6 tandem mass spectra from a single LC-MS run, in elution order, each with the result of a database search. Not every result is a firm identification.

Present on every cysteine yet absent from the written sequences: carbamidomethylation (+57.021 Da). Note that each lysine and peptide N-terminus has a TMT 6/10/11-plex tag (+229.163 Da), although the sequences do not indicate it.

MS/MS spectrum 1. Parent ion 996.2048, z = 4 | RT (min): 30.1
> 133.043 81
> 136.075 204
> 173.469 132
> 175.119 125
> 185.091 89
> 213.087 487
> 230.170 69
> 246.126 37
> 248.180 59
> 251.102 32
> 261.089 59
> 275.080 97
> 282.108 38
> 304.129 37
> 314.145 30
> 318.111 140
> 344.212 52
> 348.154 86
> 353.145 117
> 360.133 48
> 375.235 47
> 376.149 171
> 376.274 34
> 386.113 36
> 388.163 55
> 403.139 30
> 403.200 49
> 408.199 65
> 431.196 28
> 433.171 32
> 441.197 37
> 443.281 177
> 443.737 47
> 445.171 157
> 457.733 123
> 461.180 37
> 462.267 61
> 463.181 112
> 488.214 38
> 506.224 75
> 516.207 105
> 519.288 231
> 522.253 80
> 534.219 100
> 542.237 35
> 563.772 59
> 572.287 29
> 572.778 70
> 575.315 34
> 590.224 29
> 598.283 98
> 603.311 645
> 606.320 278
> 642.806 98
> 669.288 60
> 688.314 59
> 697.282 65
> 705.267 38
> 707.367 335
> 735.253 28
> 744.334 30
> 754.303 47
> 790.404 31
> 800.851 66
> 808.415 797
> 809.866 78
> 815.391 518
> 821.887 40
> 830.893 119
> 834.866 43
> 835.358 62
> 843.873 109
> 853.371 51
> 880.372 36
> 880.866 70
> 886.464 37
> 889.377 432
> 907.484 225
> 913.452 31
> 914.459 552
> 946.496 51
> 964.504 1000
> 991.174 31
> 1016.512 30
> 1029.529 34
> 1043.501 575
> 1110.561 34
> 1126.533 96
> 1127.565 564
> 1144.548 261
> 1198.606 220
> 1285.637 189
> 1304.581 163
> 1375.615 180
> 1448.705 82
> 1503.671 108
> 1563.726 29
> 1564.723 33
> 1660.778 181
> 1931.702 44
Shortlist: {"NVCPDVETCAQNCIMEGIPDYSAYGVTTSGSSLR as its M+1 isotope": "near certain"}
Theoretical neutral mass: 3979.7899 Da; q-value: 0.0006
Ion assignments:
m/z 175.119: y1
m/z 375.235: y3
m/z 462.267: y4
m/z 519.288: y5
m/z 606.320: y6
m/z 707.367: y7
m/z 808.415: y8
m/z 907.484: y9
m/z 964.504: y10
m/z 1127.565: y11
m/z 1198.606: y12
m/z 1285.637: y13
m/z 1448.705: y14
m/z 1563.726: y15
m/z 1660.778: y16
m/z 830.893: y16^2
m/z 344.212: b1
m/z 443.281: b2
m/z 603.311: b3
m/z 815.391: b5
m/z 914.459: b6
m/z 1043.501: b7
m/z 1144.548: b8
m/z 1304.581: b9
m/z 1375.615: b10
m/z 1503.671: b11
m/z 790.404: y8-H2O
m/z 946.496: y10-H2O
m/z 821.887: y16-H2O^2
m/z 1126.533: b8-H2O
m/z 575.315: a3
m/z 886.464: a6
m/z 185.091: PD-CO internal
m/z 213.087: PD internal
m/z 251.102: YS internal
m/z 261.089: ME internal
m/z 275.080: NC internal
m/z 314.145: AQN internal
m/z 318.111: MEG internal
m/z 360.133: CAQ internal
m/z 376.149: PDY internal
m/z 388.163: NCI internal
m/z 403.139: QNC internal
m/z 431.196: IMEG internal
m/z 441.197: PDVE internal
m/z 461.180: TCAQ internal
m/z 463.181: PDYS internal
m/z 534.219: PDYSA internal
m/z 697.282: PDYSAY internal
m/z 133.043: imm C(cam)
m/z 136.075: imm Y
m/z 230.170: intact tag
m/z 1564.723: y15+i

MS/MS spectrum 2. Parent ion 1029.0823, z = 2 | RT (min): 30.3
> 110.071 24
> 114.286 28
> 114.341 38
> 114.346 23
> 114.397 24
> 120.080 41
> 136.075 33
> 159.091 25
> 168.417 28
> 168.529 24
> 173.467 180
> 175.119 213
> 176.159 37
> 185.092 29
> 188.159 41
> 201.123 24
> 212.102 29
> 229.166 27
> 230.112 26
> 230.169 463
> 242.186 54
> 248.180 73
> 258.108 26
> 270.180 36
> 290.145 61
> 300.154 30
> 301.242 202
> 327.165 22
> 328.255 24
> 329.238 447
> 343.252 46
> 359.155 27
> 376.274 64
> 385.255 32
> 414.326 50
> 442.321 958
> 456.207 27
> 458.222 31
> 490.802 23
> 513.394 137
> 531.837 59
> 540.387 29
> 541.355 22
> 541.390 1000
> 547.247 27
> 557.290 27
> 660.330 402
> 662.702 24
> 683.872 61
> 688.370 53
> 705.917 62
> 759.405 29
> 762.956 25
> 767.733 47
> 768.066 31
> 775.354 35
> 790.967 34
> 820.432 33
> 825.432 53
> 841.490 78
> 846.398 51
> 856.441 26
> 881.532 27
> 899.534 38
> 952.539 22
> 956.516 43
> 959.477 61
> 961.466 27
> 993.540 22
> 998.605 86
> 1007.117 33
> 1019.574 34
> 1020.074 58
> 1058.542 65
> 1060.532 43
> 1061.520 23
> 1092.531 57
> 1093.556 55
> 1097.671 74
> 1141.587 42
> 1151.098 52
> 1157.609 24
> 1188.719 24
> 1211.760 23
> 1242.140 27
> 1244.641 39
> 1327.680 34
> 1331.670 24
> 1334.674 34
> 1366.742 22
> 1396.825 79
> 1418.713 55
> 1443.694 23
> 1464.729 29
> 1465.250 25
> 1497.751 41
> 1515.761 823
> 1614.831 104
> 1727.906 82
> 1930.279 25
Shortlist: {"VLVPSSSVVIADIQEDR as its M+1 isotope": "near certain"}
Theoretical neutral mass: 2055.1415 Da; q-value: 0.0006
Ion assignments:
m/z 175.119: y1
m/z 290.145: y2
m/z 547.247: y4
m/z 660.330: y5
m/z 775.354: y6
m/z 846.398: y7
m/z 959.477: y8
m/z 1058.542: y9
m/z 1157.609: y10
m/z 1244.641: y11
m/z 1331.670: y12
m/z 1418.713: y13
m/z 1515.761: y14
m/z 1614.831: y15
m/z 1727.906: y16
m/z 329.238: b1
m/z 442.321: b2
m/z 541.390: b3
m/z 899.534: b7
m/z 998.605: b8
m/z 1097.671: b9
m/z 1396.825: b12
m/z 1497.751: y14-H2O
m/z 881.532: b7-H2O
m/z 301.242: a1
m/z 414.326: a2
m/z 513.394: a3
m/z 1019.574: prec-H2O^2
m/z 1020.074: prec-NH3^2
m/z 185.092: PS internal
m/z 230.112: QE-CO internal
m/z 258.108: QE internal
m/z 300.154: IAD internal
m/z 359.155: PSSS internal
m/z 458.222: PSSSV internal
m/z 557.290: PSSSVV internal
m/z 230.169: intact tag

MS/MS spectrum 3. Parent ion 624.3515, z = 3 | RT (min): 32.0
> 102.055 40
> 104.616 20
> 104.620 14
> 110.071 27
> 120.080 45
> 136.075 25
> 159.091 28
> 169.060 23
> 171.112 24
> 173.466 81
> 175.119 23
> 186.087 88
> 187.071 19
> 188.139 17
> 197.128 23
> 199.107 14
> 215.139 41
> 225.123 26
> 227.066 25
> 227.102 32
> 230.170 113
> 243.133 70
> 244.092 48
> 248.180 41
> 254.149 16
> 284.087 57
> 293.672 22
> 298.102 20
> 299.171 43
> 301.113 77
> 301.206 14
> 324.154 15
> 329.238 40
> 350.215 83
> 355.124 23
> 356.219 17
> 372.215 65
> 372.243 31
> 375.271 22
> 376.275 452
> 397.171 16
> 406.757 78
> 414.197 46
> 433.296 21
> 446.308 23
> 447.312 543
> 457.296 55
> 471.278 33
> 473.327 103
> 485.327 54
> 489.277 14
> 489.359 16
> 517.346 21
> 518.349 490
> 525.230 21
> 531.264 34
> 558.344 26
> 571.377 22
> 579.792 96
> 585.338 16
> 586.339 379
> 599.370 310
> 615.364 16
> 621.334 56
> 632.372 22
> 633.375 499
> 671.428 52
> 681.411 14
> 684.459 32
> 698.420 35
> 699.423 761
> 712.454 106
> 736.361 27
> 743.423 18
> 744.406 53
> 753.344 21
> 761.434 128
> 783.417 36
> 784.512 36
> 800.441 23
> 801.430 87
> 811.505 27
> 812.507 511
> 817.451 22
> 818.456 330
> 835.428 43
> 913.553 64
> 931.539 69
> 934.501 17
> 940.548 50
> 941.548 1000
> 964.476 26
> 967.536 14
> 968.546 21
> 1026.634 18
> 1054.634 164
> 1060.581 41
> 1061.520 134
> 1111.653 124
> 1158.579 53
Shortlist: {"AALNIPPEVDAVFER as its M+1 isotope": "very likely"}
Theoretical neutral mass: 1869.0199 Da; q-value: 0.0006
Ion assignments:
m/z 175.119: y1
m/z 621.334: y5
m/z 736.361: y6
m/z 835.428: y7
m/z 964.476: y8
m/z 1061.520: y9
m/z 531.264: y9^2
m/z 1158.579: y10
m/z 579.792: y10^2
m/z 301.206: b1
m/z 372.243: b2
m/z 485.327: b3
m/z 599.370: b4
m/z 712.454: b5
m/z 571.377: a4
m/z 684.459: a5
m/z 102.055: imm E
m/z 120.080: imm F
m/z 230.170: intact tag

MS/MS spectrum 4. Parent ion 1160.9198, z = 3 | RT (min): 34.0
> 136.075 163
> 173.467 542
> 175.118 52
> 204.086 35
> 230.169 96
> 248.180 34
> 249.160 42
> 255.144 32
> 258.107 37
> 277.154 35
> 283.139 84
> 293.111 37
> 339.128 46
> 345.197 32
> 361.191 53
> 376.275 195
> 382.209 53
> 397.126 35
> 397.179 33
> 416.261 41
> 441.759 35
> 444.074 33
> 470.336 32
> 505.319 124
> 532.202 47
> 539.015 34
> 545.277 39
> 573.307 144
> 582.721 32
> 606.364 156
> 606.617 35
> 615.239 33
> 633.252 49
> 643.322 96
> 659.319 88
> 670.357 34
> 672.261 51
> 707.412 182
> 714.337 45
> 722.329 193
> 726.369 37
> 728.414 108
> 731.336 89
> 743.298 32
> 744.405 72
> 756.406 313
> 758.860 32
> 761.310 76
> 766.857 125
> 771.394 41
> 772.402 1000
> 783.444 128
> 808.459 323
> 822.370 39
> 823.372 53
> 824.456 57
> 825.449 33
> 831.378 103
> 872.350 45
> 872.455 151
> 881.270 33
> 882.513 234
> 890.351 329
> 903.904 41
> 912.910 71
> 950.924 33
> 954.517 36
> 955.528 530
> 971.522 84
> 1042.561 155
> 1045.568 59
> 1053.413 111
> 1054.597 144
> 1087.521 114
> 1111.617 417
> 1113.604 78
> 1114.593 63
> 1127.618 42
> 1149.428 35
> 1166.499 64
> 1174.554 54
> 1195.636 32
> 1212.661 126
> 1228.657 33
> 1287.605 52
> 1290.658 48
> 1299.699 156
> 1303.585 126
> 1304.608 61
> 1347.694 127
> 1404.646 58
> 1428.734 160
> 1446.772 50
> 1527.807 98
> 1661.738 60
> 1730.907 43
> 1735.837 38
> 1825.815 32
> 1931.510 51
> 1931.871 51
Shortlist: {"EVDPLVYNM[+15.9949]SLEDPGQVSFAGIGGLNDQIR as its M+2 isotope": "likely", "EVDPLVYNMSLEDP[+15.9949]GQVSFAGIGGLNDQIR as its M+2 isotope": "long shot"}
Too few site-determining ions to place the modification firmly.
Ion assignments for the leading candidate:
m/z 175.118: y1
m/z 416.261: y3
m/z 872.455: y8
m/z 1042.561: y10
m/z 1113.604: y11
m/z 1347.694: y13
m/z 1446.772: y14
m/z 573.307: b3
m/z 670.357: b4
m/z 783.444: b5
m/z 882.513: b6
m/z 1045.568: b7
m/z 136.075: imm Y
m/z 230.169: intact tag

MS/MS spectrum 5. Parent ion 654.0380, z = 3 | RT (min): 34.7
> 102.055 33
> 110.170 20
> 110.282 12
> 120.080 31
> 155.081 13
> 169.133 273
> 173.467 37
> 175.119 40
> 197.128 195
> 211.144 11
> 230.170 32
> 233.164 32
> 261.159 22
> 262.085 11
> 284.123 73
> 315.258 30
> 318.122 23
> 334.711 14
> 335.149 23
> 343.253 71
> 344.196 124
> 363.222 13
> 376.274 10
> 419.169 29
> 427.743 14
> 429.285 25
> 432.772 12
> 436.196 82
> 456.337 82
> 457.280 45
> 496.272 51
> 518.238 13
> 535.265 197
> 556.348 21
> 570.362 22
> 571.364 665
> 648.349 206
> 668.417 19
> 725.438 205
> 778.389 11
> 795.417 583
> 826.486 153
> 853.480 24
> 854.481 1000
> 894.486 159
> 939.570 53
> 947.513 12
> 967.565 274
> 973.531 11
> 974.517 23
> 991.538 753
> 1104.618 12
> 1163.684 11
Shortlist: {"ILDPGEIPVFIVTCR as its M+2 isotope": "near certain"}
Theoretical neutral mass: 1957.0910 Da; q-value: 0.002
Ion assignments:
m/z 175.119: y1
m/z 335.149: y2
m/z 436.196: y3
m/z 535.265: y4
m/z 648.349: y5
m/z 795.417: y6
m/z 894.486: y7
m/z 991.538: y8
m/z 496.272: y8^2
m/z 1104.618: y9
m/z 343.253: b1
m/z 456.337: b2
m/z 571.364: b3
m/z 668.417: b4
m/z 725.438: b5
m/z 854.481: b6
m/z 967.565: b7
m/z 1163.684: b9
m/z 318.122: y2-NH3
m/z 419.169: y3-NH3
m/z 518.238: y4-NH3
m/z 778.389: y6-NH3
m/z 973.531: y8-H2O
m/z 974.517: y8-NH3
m/z 315.258: a1
m/z 826.486: a6
m/z 939.570: a7
m/z 155.081: PG internal
m/z 169.133: PV-CO internal
m/z 197.128: PV internal
m/z 211.144: IP internal
m/z 233.164: FI-CO internal
m/z 261.159: FI internal
m/z 262.085: TC internal
m/z 284.123: PGE internal
m/z 344.196: PVF internal
m/z 457.280: IPVF internal
m/z 556.348: PVFIV internal
m/z 102.055: imm E
m/z 120.080: imm F
m/z 230.170: intact tag

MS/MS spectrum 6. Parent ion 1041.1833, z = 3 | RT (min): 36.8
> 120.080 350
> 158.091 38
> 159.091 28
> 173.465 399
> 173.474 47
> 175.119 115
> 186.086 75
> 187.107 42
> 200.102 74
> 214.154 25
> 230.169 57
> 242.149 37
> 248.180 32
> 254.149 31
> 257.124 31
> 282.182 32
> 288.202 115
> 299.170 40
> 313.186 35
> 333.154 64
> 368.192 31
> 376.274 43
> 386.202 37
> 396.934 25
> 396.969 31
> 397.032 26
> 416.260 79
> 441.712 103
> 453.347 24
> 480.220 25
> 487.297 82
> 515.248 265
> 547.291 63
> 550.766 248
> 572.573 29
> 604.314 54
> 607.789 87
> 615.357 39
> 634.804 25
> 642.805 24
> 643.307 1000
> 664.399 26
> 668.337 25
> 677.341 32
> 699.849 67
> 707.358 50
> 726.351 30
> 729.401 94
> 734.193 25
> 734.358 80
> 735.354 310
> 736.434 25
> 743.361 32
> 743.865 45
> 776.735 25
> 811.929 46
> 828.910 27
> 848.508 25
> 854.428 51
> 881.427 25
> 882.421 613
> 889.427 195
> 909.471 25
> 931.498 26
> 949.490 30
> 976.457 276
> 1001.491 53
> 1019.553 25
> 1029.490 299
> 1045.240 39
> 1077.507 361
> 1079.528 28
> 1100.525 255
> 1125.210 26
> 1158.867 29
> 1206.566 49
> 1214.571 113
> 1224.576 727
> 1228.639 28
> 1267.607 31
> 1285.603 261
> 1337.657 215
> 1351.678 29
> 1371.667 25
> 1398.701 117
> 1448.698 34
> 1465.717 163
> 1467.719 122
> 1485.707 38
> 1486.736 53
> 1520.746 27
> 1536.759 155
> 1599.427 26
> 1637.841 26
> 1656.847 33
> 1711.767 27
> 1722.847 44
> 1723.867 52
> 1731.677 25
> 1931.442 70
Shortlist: {"STEGMFFANAISVAQIFTSCNQAQLR as its M+1 isotope": "near certain"}
Theoretical neutral mass: 3119.5371 Da; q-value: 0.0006
Ion assignments:
m/z 175.119: y1
m/z 288.202: y2
m/z 416.260: y3
m/z 487.297: y4
m/z 615.357: y5
m/z 729.401: y6
m/z 889.427: y7
m/z 976.457: y8
m/z 1077.507: y9
m/z 1224.576: y10
m/z 1337.657: y11
m/z 1465.717: y12
m/z 1536.759: y13
m/z 1722.847: y15
m/z 547.291: b3
m/z 604.314: b4
m/z 735.354: b5
m/z 882.421: b6
m/z 1029.490: b7
m/z 1100.525: b8
m/z 1214.571: b9
m/z 1285.603: b10
m/z 1398.701: b11
m/z 1485.707: b12
m/z 158.091: y1-NH3
m/z 480.220: y8-NH3^2
m/z 1206.566: y10-H2O
m/z 1448.698: y12-NH3
m/z 909.471: y16-H2O^2
m/z 1267.607: b10-H2O
m/z 1467.719: b12-H2O
m/z 707.358: a5
m/z 854.428: a6
m/z 1001.491: a7
m/z 186.086: AN internal
m/z 187.107: SV internal
m/z 200.102: AQ internal
m/z 214.154: QI-CO internal
m/z 242.149: QI internal
m/z 257.124: ANA internal
m/z 299.170: NAI internal
m/z 313.186: AQI internal
m/z 333.154: FAN internal
m/z 386.202: NAIS internal
m/z 120.080: imm F
m/z 230.169: intact tag

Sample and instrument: Source organism: Thermochaetoides thermophila. Conditions of this sample: strain: CGMCC 3.17990; material: mycelium; medium: CCM medium; time: 3 days growth; temperature: 30, 50 and 55 °C mixed in one TMT set; fraction: 16. The digesting enzyme was trypsin. Instrument = Q Exactive Plus; fragmentation = HCD.